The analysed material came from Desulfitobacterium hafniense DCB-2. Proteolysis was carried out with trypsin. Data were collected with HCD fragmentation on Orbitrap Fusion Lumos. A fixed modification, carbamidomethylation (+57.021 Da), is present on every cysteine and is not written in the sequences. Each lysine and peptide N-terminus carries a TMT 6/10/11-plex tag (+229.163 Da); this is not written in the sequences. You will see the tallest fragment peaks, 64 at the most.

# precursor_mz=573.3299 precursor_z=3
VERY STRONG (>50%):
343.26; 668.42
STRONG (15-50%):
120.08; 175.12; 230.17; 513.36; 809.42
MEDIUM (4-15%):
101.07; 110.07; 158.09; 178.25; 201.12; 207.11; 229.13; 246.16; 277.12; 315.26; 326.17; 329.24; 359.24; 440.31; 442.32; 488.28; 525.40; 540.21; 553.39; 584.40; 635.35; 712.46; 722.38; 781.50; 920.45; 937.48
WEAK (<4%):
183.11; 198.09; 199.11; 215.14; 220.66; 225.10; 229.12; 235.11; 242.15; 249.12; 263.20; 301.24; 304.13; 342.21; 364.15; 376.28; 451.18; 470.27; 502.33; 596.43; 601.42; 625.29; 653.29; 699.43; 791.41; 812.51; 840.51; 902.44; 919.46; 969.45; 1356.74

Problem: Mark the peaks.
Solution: 101.07 (imm Q), 120.08 (imm F), 158.09 (y1-NH3), 175.12 (y1), 201.12 (internal-ID-CO), 207.11 (internal-SF-CO), 229.12 (internal-ID), 229.13 (y2-NH3), 230.17 (whole tag), 235.11 (internal-SF), 242.15 (internal-IQ), 246.16 (y2), 249.12 (internal-FE-CO), 277.12 (internal-FE), 315.26 (a1), 326.17 (internal-PID), 342.21 (y3-NH3), 343.26 (b1), 359.24 (y3), 364.15 (internal-SFE), 440.31 (b2), 451.18 (internal-SSFE), 470.27 (y4-H2O), 488.28 (y4), 525.40 (a3), 553.39 (b3), 635.35 (y5), 668.42 (b4), 722.38 (y6), 781.50 (b5), 791.41 (y7-H2O), 809.42 (y7), 919.46 (y8-H2O), 920.45 (y8-NH3), 937.48 (y8)

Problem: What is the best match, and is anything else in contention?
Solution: LPIDIQSSFELAR [0.99]

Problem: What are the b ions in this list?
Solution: b1, b2, b3, b4 and b5.

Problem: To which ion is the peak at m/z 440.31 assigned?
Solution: The signal at m/z 440.31 corresponds to b2, namely the first 2 residues (LP), charge 1+.

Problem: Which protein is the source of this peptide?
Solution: Diguanylate cyclase (Dhaf_3467, B8FQ24), residues 140 to 152.